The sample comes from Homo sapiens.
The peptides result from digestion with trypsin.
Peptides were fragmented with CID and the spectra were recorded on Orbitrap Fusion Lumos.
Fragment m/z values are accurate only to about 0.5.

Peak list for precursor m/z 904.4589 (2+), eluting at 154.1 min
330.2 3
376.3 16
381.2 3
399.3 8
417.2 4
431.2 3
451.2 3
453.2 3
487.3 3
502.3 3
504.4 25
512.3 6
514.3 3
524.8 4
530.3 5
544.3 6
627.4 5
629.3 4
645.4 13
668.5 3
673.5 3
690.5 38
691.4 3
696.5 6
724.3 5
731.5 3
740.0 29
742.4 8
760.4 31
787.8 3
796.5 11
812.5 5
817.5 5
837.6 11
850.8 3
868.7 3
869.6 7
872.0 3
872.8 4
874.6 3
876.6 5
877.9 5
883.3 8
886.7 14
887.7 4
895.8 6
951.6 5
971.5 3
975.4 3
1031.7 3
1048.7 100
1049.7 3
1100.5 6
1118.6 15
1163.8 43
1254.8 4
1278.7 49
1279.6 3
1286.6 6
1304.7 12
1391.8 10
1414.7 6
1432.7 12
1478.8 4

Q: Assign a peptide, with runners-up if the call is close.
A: TDISLDDPNFWQK(tmt) [almost certain]

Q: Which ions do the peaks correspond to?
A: 330.2 -> b3, 376.3 -> y1, 399.3 -> b4-H2O, 417.2 -> b4, 487.3 -> y2-NH3, 502.3 -> a5, 504.4 -> y2, 512.3 -> b5-H2O, 530.3 -> b5, 627.4 -> b6-H2O, 645.4 -> b6, 673.5 -> y3-NH3, 690.5 -> y3, 691.4 -> y3 iso1, 696.5 -> y9^2, 740.0 -> y10^2, 742.4 -> b7-H2O, 760.4 -> b7, 796.5 -> y11^2, 837.6 -> y4, 951.6 -> y5, 971.5 -> b9, 1031.7 -> y6-NH3, 1048.7 -> y6, 1049.7 -> y6 iso1, 1100.5 -> b10-H2O, 1118.6 -> b10, 1163.8 -> y7, 1278.7 -> y8, 1279.6 -> y8 iso1, 1286.6 -> b11-H2O, 1304.7 -> b11, 1391.8 -> y9, 1414.7 -> b12-H2O, 1432.7 -> b12, 1478.8 -> y10